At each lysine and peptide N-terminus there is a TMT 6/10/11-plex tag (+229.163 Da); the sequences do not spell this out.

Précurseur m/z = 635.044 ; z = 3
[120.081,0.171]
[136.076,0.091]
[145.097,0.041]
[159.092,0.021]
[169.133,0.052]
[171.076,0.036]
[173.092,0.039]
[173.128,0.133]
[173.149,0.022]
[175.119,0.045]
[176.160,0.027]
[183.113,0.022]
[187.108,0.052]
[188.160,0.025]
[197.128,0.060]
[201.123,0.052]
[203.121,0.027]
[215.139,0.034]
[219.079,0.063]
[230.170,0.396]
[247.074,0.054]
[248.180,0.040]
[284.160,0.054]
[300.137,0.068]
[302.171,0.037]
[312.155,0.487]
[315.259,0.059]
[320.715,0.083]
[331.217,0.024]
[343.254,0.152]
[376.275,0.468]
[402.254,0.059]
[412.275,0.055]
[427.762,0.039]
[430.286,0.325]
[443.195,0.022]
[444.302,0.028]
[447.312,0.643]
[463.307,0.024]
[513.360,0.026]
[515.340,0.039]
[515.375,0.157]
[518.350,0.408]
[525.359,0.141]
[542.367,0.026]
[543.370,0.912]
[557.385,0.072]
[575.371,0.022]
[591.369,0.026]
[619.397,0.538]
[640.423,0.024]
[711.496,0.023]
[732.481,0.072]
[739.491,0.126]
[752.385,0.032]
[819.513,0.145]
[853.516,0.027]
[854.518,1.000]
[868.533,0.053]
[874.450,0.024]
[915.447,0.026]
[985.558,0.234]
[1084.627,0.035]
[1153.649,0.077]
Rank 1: ISIPVDMVSITAAK
Conf.: secure, 99%
Calculated monoisotopic mass: 1902.1266 Da; Intensity explained: 86%; Bonds covered: 13 of 13; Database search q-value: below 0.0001; Protein: Nebulin (NEB, F6U1P4); Observed mass: 1902.110 Da; Residues whose order the peaks leave open: none
Marked peaks: y_1 = 376.275; y_2 = 447.312; y_3 = 518.350; y_4 = 619.397; y_5 = 732.481; y_6 = 819.513; b_1 = 343.254; b_2 = 430.286; b_3 = 543.370; b_4 = 640.423; b_5 = 739.491; b_6 = 854.518; b_7 = 985.558; b_8 = 1084.627; b_2-H2O = 412.275; b_3-H2O = 525.359; b_9-H2O = 1153.649; a_1 = 315.259; a_3 = 515.375; a_5 = 711.496; internal-TA-CO = 145.097; internal-PV-CO = 169.133; internal-TA = 173.092; internal-SI-CO = 173.128; internal-SI-H2O = 183.113; internal-VS = 187.108; internal-PV = 197.128; internal-SI = 201.123; internal-IT = 215.139; internal-DM-CO = 219.079; internal-DM = 247.074; internal-SIT-H2O = 284.160; internal-SIT = 302.171; internal-PVD = 312.155; internal-PVDM = 443.195; tag ion = 230.170

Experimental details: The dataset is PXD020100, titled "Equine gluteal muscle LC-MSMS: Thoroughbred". The sample is from Equus caballus. Sample conditions: strain: Thoroughbred; material: gluteus medius muscle; mixed groups: 5 RER-susceptible and 5 control horses in one TMT11 multiplex. Enzymatic digestion was performed using trypsin. Data acquired on Q Exactive HF.